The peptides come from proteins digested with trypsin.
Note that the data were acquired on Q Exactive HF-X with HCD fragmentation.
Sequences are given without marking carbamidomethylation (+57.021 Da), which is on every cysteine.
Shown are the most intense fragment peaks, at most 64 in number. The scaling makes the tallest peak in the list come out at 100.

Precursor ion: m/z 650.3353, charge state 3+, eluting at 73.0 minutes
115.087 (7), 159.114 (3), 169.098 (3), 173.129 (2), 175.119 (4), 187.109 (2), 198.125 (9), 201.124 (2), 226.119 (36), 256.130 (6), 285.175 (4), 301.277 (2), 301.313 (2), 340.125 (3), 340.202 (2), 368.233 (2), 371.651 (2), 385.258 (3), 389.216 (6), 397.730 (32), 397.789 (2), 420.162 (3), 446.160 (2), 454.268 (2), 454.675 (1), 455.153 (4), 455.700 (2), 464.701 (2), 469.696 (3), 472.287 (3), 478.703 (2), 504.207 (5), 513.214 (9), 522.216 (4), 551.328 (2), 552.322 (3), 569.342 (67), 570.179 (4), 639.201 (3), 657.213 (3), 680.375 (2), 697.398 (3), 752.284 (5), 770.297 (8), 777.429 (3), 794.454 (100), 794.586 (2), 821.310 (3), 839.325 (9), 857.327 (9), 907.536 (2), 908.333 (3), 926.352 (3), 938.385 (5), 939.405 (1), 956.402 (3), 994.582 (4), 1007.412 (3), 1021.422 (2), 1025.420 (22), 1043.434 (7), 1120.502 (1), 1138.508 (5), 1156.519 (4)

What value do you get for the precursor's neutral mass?
In daltons, 1947.984, from (m/z − 1.00728) × 3.

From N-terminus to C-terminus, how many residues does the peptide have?
It has 18 residues.

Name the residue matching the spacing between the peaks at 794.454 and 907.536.
Between the peaks lies a gap of 113.082, matching leucine or isoleucine (L/I), for which the residue mass is 113.084.

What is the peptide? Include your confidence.
SDHDNSLSVSIPQPSPLR
Estimated probability: 99%
Close rivals: none found

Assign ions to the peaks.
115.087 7 n/a
159.114 3 internal SV-CO
169.098 3 internal SV-H2O
173.129 2 internal SL-CO
175.119 4 y1
187.109 2 internal SV
198.125 9 internal PQ-CO
201.124 2 internal SL
226.119 36 internal PQ
256.130 6 n/a
285.175 4 y5++
301.277 2 n/a
301.313 2 n/a
340.125 3 b3
340.202 2 y6-H2O++
368.233 2 y3-NH3
371.651 2 n/a
385.258 3 y3
389.216 6 y7-NH3++
397.730 32 y7++
397.789 2 n/a
420.162 3 b8-NH3++
446.160 2 n/a
454.268 2 y8++
454.675 1 n/a
455.153 4 b4
455.700 2 n/a
464.701 2 n/a
469.696 3 b9-NH3++
472.287 3 y4
478.703 2 n/a
504.207 5 n/a
513.214 9 b10-NH3++
522.216 4 n/a
551.328 2 y5-H2O
552.322 3 y5-NH3
569.342 67 y5
570.179 4 n/a
639.201 3 b6-NH3
657.213 3 n/a
680.375 2 y6-NH3
697.398 3 y6
752.284 5 b7-NH3
770.297 8 n/a
777.429 3 y7-NH3
794.454 100 y7
794.586 2 n/a
821.310 3 n/a
839.325 9 b8-NH3
857.327 9 n/a
907.536 2 y8
908.333 3 n/a
926.352 3 n/a
938.385 5 b9-NH3
939.405 1 n/a
956.402 3 n/a
994.582 4 y9
1007.412 3 n/a
1021.422 2 n/a
1025.420 22 b10-NH3
1043.434 7 n/a
1120.502 1 n/a
1138.508 5 b11-NH3
1156.519 4 n/a

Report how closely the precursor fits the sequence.
The theoretical m/z is 650.3289, which gives an error of +9.8 ppm.